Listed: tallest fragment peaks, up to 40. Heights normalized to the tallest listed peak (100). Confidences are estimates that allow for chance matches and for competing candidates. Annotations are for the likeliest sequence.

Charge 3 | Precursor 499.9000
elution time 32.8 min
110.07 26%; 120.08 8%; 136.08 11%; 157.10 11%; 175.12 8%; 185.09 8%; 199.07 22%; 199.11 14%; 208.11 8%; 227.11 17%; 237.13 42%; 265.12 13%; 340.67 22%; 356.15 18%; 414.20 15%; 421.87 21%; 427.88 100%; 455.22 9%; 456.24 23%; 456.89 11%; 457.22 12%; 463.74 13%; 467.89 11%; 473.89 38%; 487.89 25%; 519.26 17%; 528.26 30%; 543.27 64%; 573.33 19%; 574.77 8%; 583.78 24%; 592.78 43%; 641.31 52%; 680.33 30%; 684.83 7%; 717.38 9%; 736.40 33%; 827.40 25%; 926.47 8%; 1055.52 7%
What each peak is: [(175.12, "y1+ +R"), (456.24, "y4+ +GHS"), (543.27, "y5+ +S"), (680.33, "y6+ +H"), (340.67, "y6++"), (827.40, "y7+ +F"), (414.20, "y7++"), (926.47, "y8+ +V"), (463.74, "y8++"), (1055.52, "y9+ +E"), (528.26, "y9++"), (592.78, "y10++ +E"), (641.31, "y11++ +P"), (427.88, "y11+++"), (684.83, "y12++ +S"), (456.89, "y12+++"), (519.26, "y9-H2O++"), (583.78, "y10-H2O++"), (199.07, "b2-H2O+"), (157.10, "internal-SP-CO"), (185.09, "internal-SP"), (199.11, "internal-PE-CO"), (227.11, "internal-PE"), (356.15, "internal-PEE"), (455.22, "internal-PEEV"), (110.07, "imm. H"), (120.08, "imm. F"), (457.22, "y12+++ iso1")]
First choice: [+42.0106]-SSPEEVFHSGHSR
Probability: 99%
Error: +9.2 ppm | Share of listed intensity explained: 73% | Bonds covered: 10 of 12 | Observed mass: 1496.678 Da

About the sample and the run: Species of origin: Homo sapiens. Fragmentation by HCD.